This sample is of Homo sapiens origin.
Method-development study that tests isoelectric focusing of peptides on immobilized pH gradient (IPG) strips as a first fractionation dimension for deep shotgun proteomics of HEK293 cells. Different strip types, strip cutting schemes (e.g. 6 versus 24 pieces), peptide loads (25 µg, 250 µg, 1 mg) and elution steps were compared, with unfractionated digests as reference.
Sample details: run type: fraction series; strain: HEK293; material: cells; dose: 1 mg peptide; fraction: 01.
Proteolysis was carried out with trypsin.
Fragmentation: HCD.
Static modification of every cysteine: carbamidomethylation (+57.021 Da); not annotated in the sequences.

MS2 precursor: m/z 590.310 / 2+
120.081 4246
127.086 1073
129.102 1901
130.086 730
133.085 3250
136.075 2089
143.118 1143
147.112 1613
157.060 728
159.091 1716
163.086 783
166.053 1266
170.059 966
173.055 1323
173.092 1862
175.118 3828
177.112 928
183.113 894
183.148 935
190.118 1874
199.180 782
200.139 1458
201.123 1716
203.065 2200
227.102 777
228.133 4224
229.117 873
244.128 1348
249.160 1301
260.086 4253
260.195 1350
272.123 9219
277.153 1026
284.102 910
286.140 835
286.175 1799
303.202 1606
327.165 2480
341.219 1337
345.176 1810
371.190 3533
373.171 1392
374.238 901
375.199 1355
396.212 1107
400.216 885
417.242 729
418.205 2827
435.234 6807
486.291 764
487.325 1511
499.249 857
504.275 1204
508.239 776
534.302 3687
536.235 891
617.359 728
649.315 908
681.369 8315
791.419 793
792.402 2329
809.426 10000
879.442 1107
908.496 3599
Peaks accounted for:
175.118 → y1 +R
435.234 → y3 +PY
534.302 → y4 +V
681.369 → y5 +F
809.426 → y6 +Q
908.496 → y7 +V
272.123 → b2 +(+43.01)-DI
371.190 → b3 +V
499.249 → b4 +Q
418.205 → y3-NH3
792.402 → y6-NH3
244.128 → a2
200.139 → int VQ-CO
228.133 → int VQ
341.219 → int IVQ
375.199 → int VQF
120.081 → imm(F)
136.075 → imm(Y)
Best candidate: (+43.01)-DIVQFVPYR - 0.99
PTMs: carbamylation on the N-terminus
Elemental formula: C55H82N14O15
Protein's organism: Homo sapiens
Order not shown by the fragments: D1-I2, P7-Y8